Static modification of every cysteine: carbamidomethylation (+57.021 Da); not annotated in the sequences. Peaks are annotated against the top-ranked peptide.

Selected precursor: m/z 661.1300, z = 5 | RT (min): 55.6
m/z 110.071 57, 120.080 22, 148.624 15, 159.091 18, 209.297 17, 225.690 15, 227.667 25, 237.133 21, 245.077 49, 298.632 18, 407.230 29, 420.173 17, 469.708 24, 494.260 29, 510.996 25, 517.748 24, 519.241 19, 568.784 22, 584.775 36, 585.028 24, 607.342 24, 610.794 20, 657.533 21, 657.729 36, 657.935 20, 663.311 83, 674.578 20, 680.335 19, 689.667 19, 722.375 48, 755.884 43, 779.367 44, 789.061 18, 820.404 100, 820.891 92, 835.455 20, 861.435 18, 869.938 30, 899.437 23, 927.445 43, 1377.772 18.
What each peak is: y3 +PYK = 407.230, y4 +S = 494.260, y5 +I = 607.342, y6 +D = 722.375, y7 +I = 835.455, b5^2 = 298.632, b7^2 +QD = 420.173, b8^2 +V = 469.708, b9^2 +V = 519.241, b10^2 +V = 568.784, b18^3 = 689.667, prec-H2O^5 = 657.533, prec-NH3^5 = 657.729, immonium H = 110.071, prec-NH3^5 iso1 = 657.935
Best candidate: HYTGHQDVVVLDHAYHGHLSSLIDISPYK
Probability: 0.90
Chemical formula: C150H221N41O44
Mass error: -5.4 ppm
Explained intensity: 32%
Bond coverage: 11 of 28
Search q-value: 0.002
Source protein: 5-phosphohydroxy-L-lysine phospho-lyase (PHYKPL, Q8IUZ5)
Location: 126-154
Protein's organism: Homo sapiens
Precursor neutral mass: 3300.614 Da
Residues whose order the peaks leave open: H1-H5, Q6-D7, L11-H18, L19-L22, P27-K29

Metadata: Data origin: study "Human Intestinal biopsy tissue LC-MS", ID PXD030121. Sample origin: Homo sapiens. Sample details: material: colon biopsy tissue; clinical group: severe ulcerative colitis; treatment: none (no infliximab history). The digest was prepared with trypsin. MS2 spectra: HCD, acquired on Orbitrap Exploris 480.